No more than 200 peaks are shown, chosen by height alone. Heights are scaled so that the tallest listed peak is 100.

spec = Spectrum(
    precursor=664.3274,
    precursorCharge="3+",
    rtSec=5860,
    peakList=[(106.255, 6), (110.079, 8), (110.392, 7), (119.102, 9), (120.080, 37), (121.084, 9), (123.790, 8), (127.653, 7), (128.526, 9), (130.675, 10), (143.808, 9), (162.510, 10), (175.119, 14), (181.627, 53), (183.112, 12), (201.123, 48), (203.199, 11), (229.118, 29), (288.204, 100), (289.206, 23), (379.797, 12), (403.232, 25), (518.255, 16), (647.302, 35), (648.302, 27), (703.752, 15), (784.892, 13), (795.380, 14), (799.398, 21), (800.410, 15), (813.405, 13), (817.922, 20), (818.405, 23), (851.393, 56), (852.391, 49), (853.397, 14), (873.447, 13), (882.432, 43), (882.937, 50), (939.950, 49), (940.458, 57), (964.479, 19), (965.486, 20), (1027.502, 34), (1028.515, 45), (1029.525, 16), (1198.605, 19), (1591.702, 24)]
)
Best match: LDEADRLVDLGFEDDIR, very strong, 99%
Mods: none
Elemental formula: C85H135N23O32
Calculated mass: 1989.9643 Da
Bond coverage: 9 of 16
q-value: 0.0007
Measured neutral mass: 1989.960 Da
Cleavage: one end was not made by the enzyme
Order not shown by the fragments: L1-D2, E3-L7, V8-D9, G11-F12
Matched peaks:
120.08,imm F
121.08,imm F isotope
175.12,y1
201.12,a2
229.12,b2
288.20,y2
289.21,y2 isotope
403.23,y3
518.26,y4
647.30,y5
648.30,y5 isotope
813.41,b7
851.39,y7
852.39,y7 isotope
853.40,y7 2nd isotope
964.48,y8
965.49,y8 isotope
1027.50,b9

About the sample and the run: Organism(s): Arabidopsis thaliana. Sample conditions: genotype: DCS2 overexpression (YFP tag); treatment: immunoprecipitation bait DCS2 (YFP tag). Digestion of the proteins employed trypsin. Tandem mass spectra were obtained on Orbitrap Fusion by means of HCD fragmentation.